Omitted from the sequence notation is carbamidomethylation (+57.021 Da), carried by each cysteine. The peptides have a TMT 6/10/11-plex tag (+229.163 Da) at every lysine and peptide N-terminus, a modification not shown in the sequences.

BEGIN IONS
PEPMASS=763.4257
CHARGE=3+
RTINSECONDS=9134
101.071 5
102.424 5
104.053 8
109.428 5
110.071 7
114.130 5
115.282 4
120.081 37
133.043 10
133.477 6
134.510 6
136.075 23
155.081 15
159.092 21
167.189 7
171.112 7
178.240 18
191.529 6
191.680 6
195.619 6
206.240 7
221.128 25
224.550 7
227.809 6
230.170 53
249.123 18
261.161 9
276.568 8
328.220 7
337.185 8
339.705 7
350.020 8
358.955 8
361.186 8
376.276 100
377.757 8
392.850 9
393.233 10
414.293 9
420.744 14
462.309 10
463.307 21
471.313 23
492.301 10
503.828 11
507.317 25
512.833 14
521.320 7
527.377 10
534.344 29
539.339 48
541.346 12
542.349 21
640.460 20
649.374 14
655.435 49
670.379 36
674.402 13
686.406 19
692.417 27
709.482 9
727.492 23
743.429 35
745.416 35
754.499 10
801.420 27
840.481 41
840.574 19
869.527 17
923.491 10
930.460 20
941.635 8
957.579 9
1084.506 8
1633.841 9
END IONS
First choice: LALLSLTTGSTAEMYMK (99%)
Modifications: only the fixed ones | Elemental formula: C96[13C]8H176N20[15N]2O30S2 | Mass error: -0.9 ppm | Share of listed intensity explained: 31% | Observed mass: 2287.255 Da
Fragment ions:
Imm-M: 104.053
Imm-Y: 136.075
cleaved tag: 230.170
y1: 376.276
b2: 414.293
y2: 507.317
b3: 527.377
b4: 640.460
y3: 670.379
b5-18: 709.482
b5: 727.492
y4: 801.420
b6: 840.574
y5: 930.460

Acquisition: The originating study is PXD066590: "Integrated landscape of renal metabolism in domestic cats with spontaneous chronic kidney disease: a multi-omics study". The sample comes from Felis catus. Conditions of this sample: material: kidney medulla. The protease here was trypsin. The mass spectrometer used for acquisition was Orbitrap Fusion Lumos.